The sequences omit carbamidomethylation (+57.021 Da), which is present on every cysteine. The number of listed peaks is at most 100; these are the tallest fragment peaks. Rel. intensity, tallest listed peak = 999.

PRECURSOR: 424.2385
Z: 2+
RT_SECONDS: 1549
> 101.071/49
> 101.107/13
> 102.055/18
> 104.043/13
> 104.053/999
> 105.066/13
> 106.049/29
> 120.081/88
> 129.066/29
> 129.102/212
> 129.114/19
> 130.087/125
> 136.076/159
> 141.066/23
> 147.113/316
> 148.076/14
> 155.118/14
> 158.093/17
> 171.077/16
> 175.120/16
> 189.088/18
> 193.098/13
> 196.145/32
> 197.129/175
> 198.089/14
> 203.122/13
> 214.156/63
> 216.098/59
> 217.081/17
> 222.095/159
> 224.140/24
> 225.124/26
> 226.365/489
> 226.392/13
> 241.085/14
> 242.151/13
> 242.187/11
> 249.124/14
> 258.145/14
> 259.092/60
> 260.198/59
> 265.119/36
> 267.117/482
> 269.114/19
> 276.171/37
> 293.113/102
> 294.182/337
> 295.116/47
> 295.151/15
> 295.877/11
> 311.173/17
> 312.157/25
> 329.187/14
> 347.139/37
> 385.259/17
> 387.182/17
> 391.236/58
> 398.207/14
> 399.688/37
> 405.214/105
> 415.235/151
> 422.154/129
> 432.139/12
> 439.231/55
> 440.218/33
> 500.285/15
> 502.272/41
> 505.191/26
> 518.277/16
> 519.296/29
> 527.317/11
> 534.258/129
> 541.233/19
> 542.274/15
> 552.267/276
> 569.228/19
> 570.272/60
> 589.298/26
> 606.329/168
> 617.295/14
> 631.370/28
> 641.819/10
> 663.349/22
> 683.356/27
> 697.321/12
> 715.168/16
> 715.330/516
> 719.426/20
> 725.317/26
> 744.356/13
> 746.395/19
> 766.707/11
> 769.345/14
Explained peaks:
147.113 → y1
260.198 → y2
391.236 → y3
519.296 → y4
606.329 → y5
719.426 → y6
242.151 → b2
329.187 → b3
129.102 → y1-H2O
130.087 → y1-NH3
242.187 → y2-H2O
502.272 → y4-NH3
589.298 → y5-NH3
295.151 → y5-NH3++
224.140 → b2-H2O
225.124 → b2-NH3
311.173 → b3-H2O
312.157 → b3-NH3
439.231 → b4-H2O
440.218 → b4-NH3
570.272 → b5-H2O
683.356 → b6-H2O
101.071 → a1
214.156 → a2
415.235 → p-H2O++
347.139 → internal-SQM
101.107 → K immonium
104.053 → M immonium
Possible peptides:
- QLSQMLK (0.99)
Monoisotopic mass: 846.4633 Da; Precursor error: -1.0 ppm; Bond coverage: 6 of 6; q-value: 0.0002; Source protein: Inositol 1,4,5-trisphosphate-gated calcium channel ITPR3 (ITPR3, Q14573); Protein positions: 2095-2101; Species: Homo sapiens; Observed mass: 846.462 Da; Order not shown by the fragments: none

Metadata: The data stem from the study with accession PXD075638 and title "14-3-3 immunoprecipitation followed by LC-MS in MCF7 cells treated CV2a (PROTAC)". This sample is of Homo sapiens origin. Sample details: strain: MCF7; material: cells; extract: pan-14-3-3 immunoprecipitation. Protease used: trypsin. The mass spectrometer used was Orbitrap Exploris 480, with HCD as the fragmentation method.